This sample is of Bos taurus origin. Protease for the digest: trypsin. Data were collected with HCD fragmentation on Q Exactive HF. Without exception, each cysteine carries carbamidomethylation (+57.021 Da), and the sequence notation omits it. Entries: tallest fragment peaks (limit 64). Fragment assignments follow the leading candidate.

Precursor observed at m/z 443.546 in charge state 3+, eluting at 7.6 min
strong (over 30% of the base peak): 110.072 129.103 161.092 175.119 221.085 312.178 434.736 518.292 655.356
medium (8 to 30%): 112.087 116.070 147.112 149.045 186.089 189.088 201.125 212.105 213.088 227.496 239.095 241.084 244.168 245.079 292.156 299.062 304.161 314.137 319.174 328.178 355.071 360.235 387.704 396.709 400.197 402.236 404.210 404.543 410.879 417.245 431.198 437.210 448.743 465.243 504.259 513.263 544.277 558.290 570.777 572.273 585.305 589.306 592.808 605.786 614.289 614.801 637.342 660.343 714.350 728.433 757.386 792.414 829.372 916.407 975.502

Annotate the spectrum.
[(110.072, "imm. H"), (112.087, "imm. R-NH3"), (161.092, "a2"), (175.119, "y1"), (189.088, "b2"), (292.156, "y4++"), (312.178, "y2"), (448.743, "y7++"), (504.259, "y8-H2O++"), (513.263, "y8++"), (570.777, "y9++"), (605.786, "y10-NH3++"), (614.289, "y10++")]

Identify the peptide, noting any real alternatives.
TSDEVVDRDHR, secure, 99%
Likely also present: KQVDSLANDKGR (3+), giving y3 360.235, b5 558.290, y5 589.306, y6 660.343